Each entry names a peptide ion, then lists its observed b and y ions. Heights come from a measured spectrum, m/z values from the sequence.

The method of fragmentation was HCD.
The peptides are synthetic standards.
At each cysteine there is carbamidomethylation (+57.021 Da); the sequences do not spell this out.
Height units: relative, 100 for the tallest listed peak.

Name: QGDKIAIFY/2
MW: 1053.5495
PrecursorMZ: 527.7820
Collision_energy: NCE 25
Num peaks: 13
182.081 78 y1
186.087 2 b2
329.150 100 y2
363.711 6 b7^2
429.209 2 b4
437.245 12 b8^2
442.234 5 y3
542.293 3 b5
613.330 14 b6
726.414 61 b7
869.477 3 y7
873.483 32 b8
926.498 5 y8

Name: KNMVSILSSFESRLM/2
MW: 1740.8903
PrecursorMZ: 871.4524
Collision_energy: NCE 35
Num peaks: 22
150.058 5 y1
243.145 25 b2
263.142 3 y2
374.186 24 b3
419.243 4 y3
473.254 24 b4
506.276 38 y4
560.286 10 b5
635.318 5 y5
673.370 14 b6
740.385 9 b13^2
782.387 11 y6
786.454 6 b7
807.405 9 y14^2
869.419 23 y7
873.486 4 b8
956.451 81 y8
1069.535 82 y9
1182.619 34 y10
1269.651 100 y11
1368.719 24 y12
1499.760 11 y13

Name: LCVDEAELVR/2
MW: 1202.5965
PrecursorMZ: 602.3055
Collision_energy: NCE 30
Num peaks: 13
175.119 7 y1
274.122 57 b2
274.187 3 y2
373.190 4 b3
387.271 6 y3
488.217 2 b4
516.314 7 y4
545.763 12 y9^2
587.351 18 y5
716.394 19 y6
831.421 72 y7
930.489 100 y8
1090.520 14 y9

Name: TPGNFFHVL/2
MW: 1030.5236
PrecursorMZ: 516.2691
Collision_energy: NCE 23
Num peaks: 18
132.102 4 y1
199.108 14 b2
231.170 14 y2
256.129 3 b3
368.229 7 y3
370.172 4 b4
401.188 58 b7^2
450.722 63 b8^2
465.745 100 y8^2
515.298 8 y4
517.241 3 b5
662.366 8 y5
664.309 5 b6
776.409 5 y6
801.368 26 b7
833.430 29 y7
900.436 1 b8
930.483 6 y8

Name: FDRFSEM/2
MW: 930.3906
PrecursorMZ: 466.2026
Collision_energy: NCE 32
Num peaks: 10
150.058 100 y1
263.103 5 b2
279.101 2 y2
327.156 2 b5^2
419.204 39 b3
566.272 14 b4
653.304 51 b5
669.302 17 y5
782.347 64 b6
784.329 36 y6

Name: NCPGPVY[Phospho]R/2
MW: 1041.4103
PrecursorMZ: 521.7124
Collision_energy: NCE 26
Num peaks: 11
175.119 1 y1
275.081 35 b2
307.639 2 y4^2
372.134 1 b3
384.676 37 y6^2
418.149 1 y2
429.155 1 b4
464.691 9 y7^2
614.270 7 y4
671.291 9 y5
768.344 100 y6

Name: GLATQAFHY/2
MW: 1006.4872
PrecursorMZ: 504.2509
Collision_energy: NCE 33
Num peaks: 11
171.113 86 b2
182.081 43 y1
242.150 19 b3
319.140 100 y2
343.198 8 b4
383.680 10 y6^2
466.208 33 y3
537.246 35 y4
665.304 20 y5
766.352 59 y6
837.389 79 y7

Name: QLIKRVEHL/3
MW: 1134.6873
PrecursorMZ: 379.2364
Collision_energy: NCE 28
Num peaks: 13
132.102 58 y1
242.150 5 b2
269.161 16 y2
327.190 19 y5^2
391.238 95 y6^2
398.203 2 y3
434.274 7 b7^2
447.780 100 y7^2
497.272 5 y4
502.804 37 b8^2
504.322 30 y8^2
653.373 5 y5
781.468 12 y6